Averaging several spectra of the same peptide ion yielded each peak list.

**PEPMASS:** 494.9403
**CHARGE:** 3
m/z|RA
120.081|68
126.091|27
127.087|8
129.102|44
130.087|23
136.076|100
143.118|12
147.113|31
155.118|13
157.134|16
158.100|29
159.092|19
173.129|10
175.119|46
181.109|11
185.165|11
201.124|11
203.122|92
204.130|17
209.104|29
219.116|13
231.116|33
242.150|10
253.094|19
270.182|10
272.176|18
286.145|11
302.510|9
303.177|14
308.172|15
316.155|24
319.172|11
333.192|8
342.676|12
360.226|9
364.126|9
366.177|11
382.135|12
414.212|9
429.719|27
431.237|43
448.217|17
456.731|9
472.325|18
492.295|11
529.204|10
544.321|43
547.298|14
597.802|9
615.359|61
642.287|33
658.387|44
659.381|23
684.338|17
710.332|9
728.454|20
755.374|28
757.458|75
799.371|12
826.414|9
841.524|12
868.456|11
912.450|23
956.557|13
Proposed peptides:
#1 IFEHDLLALQQR - 0.99
Mods: none
Explained intensity: 30%
Stretches of unproven order: I1-H4
Fragment matches: 120.081 immonium F; 175.119 y1; 303.177 y2; 364.126 int(EHD-18); 366.177 int(HDL); 382.135 int(EHD); 414.212 y3-17; 431.237 y3; 529.204 int(FEHD); 544.321 y4; 615.359 y5; 642.287 b5; 728.454 y6; 755.374 b6; 841.524 y7; 868.456 b7; 956.557 y8

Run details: In terms of species, the sample is from Escherichia coli. Fragmentation method: HCD.